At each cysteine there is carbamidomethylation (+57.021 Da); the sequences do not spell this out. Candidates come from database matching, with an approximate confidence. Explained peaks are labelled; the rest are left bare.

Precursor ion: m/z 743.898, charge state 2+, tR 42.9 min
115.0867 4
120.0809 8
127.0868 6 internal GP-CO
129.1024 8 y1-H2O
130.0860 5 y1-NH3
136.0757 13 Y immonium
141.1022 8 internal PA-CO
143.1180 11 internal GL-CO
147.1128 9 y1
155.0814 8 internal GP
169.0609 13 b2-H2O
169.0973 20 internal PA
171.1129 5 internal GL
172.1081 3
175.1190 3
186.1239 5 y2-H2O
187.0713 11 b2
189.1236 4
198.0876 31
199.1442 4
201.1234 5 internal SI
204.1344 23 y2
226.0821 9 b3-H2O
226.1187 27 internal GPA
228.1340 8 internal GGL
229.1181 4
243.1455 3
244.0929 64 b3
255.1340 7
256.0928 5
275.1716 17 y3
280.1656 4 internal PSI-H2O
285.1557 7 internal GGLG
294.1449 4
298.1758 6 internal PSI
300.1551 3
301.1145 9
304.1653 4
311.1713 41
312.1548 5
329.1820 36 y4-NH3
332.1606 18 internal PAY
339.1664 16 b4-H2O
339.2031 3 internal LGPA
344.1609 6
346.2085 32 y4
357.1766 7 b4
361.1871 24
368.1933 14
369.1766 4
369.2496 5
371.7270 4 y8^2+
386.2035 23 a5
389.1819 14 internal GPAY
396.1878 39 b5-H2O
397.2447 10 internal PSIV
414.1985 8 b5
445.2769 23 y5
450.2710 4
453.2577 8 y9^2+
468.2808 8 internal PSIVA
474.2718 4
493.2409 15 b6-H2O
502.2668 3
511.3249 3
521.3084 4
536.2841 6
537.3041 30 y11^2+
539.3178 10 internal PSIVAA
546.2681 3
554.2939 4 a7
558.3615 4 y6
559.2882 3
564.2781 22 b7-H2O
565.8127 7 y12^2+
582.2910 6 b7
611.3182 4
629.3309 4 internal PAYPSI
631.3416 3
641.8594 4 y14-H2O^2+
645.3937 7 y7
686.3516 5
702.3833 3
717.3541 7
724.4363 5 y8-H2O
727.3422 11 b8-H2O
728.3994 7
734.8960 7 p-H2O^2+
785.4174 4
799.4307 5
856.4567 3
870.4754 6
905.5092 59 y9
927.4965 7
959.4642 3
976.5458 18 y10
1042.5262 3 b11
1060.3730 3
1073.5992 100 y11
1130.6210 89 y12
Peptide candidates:
  EGGLGPAYPSIVAAGK [confident, 99%]
Mods: none
Elemental formula: C67H107N17O21
Monoisotopic mass: 1485.7827 Da
Explained intensity: 77%
Backbone bonds with an ion: 14 of 15
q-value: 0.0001
Neutral mass: 1485.781 Da
Order taken from the database: E1-G2

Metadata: The analysed material came from Synechocystis sp. PCC 6803 substr. GT-I. Sample conditions: strain: PCC 6803 substrain GT-I; material: cells; medium: BG-11; setting: turbidostat photobioreactor, artificial day-night light regime, 7% CO2. Proteins were digested with trypsin. Note that the data were acquired on Q Exactive HF with HCD fragmentation.